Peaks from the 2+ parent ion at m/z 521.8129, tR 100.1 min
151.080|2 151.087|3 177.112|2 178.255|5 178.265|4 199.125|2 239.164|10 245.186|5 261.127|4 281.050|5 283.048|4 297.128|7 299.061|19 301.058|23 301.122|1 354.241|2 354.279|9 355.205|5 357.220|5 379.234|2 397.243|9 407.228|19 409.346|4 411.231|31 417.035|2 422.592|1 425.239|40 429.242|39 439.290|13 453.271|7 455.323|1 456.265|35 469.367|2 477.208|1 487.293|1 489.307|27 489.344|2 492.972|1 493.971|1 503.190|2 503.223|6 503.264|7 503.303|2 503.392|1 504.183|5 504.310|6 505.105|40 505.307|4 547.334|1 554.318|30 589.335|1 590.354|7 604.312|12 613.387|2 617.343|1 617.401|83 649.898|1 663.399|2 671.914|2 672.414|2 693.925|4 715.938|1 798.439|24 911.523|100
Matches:
  IPEITPFLL (0.75)
  IPEITPFLI (0.25)
Leucine and isoleucine cannot be told apart here.
Assignments, assuming the first: 911.523 (b8), 554.318 (b5), 489.307 (y4), 798.439 (b7), 453.271 (b4), 590.354 (y5), 245.186 (y2)

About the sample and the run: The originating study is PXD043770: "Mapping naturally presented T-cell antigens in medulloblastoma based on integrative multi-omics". In terms of species, the sample is from Homo sapiens. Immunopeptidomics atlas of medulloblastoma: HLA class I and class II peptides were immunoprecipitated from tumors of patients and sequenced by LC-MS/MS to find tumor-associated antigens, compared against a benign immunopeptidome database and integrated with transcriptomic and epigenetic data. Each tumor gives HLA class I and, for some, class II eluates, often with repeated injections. Conditions of this sample: material: brain tumor tissue; clinical group: medulloblastoma; extract: HLA class I immunoprecipitation (W6/32). The peptides were measured without protease digestion. Spectra from Orbitrap Fusion Lumos, fragmentation method CID.